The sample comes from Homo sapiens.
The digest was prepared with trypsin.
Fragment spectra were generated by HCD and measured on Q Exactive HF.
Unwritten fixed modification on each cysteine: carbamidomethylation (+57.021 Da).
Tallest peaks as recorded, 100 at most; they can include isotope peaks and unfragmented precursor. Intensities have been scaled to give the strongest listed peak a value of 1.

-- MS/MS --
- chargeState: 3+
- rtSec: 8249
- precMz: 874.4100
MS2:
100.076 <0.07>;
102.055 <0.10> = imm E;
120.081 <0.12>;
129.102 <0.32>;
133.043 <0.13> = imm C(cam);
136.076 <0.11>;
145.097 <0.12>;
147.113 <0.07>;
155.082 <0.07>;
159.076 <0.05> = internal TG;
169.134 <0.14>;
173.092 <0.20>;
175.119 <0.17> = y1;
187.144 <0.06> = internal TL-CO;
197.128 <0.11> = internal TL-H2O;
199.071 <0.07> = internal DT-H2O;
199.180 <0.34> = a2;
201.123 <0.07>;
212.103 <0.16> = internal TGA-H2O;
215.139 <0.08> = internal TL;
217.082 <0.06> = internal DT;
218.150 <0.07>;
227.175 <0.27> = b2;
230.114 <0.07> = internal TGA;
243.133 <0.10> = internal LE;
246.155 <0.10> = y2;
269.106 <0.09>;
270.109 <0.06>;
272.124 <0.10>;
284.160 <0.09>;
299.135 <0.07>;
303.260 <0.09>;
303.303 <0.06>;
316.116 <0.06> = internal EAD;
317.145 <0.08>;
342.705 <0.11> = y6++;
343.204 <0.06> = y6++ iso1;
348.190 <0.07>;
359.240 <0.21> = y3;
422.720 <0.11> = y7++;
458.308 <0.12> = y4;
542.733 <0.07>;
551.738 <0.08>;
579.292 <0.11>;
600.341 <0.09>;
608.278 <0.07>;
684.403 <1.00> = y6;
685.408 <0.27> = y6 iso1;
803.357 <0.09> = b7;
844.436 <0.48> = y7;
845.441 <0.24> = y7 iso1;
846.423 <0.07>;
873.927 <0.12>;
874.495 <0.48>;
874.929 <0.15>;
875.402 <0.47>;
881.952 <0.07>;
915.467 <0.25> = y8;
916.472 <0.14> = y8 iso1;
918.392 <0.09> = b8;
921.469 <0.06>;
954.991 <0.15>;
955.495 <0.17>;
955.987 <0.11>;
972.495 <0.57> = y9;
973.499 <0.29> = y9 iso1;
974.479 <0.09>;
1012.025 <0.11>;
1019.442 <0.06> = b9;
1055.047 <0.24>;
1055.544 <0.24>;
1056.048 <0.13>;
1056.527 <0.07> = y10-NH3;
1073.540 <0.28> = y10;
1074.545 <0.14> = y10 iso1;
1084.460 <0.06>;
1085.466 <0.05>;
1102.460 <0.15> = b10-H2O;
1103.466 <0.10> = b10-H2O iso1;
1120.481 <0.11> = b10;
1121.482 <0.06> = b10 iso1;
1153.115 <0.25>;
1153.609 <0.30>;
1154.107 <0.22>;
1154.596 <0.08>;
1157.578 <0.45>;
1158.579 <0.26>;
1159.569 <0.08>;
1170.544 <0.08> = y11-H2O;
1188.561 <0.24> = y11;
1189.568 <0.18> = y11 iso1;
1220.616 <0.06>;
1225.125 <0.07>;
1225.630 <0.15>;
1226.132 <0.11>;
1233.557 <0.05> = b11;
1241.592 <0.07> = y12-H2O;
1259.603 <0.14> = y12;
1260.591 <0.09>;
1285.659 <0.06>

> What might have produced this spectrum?
LLEDSNMDTTLEADTGACPEVLAR [confident, 99%]

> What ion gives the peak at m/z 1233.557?
The ion b11 accounts for m/z 1233.557: the first 11 residues (LLEDSNMDTTL), charge 1+.

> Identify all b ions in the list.
b2, b7, b8, b9, b10 and b11.

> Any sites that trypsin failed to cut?
None.

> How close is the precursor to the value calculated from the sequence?
A theoretical m/z of 874.4072 puts the error at +3.2 ppm.